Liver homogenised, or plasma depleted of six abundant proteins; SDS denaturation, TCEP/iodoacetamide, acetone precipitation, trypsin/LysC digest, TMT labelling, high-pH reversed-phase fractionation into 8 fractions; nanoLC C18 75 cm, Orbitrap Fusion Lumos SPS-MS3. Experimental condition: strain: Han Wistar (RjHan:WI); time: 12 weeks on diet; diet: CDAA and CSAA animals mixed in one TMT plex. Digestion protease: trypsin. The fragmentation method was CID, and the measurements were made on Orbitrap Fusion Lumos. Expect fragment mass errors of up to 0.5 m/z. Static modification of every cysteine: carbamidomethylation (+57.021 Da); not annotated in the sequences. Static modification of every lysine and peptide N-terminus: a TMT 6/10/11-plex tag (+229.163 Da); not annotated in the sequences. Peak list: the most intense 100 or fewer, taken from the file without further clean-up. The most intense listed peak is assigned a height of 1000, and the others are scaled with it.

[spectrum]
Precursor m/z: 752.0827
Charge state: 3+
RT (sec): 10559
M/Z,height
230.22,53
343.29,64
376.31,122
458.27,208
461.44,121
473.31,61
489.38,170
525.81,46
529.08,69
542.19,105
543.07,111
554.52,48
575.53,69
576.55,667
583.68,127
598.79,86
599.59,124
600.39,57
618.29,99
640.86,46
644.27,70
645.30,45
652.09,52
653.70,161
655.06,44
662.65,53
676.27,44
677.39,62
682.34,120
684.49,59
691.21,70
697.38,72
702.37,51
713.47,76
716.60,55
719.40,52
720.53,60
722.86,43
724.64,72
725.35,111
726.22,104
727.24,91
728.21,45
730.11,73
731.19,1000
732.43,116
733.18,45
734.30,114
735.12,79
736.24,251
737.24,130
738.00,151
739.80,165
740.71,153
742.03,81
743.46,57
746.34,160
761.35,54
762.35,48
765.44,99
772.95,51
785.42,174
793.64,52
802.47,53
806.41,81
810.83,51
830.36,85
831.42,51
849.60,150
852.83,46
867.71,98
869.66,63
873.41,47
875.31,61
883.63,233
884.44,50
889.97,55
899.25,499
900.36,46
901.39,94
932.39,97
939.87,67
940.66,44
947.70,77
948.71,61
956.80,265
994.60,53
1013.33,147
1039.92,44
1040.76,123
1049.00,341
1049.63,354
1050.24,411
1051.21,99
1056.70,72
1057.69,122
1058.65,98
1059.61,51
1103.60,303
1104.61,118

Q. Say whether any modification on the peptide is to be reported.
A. No reportable modification.

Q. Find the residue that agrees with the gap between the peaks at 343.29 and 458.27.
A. It works out to 114.98, which fits aspartate (D) (residue mass 115.03).

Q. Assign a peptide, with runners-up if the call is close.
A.
#1 LDVSSVASDTERFELK | secure, 99%

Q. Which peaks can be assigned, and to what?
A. 343.29 b1, 376.31 y1, 458.27 b2, 461.44 y5^2, 489.38 y2, 576.55 y7^2, 618.29 y3, 677.39 y9^2, 746.34 precursor-H2O^3, 765.44 y4, 806.41 y12^2, 830.36 b6, 831.42 b6 iso1, 849.60 y13^2, 883.63 b14^2, 899.25 y14^2, 901.39 b7, 956.80 y15^2, 1103.60 b9, 1104.61 b9 iso1

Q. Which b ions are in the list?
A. b1, b2, b6, b7, b9 and b14.

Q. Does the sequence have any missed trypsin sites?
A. No cut occurred after R12, so the count is 1.

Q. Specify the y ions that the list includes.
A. y1, y2, y3, y4, y5, y7, y9, y12, y13, y14 and y15.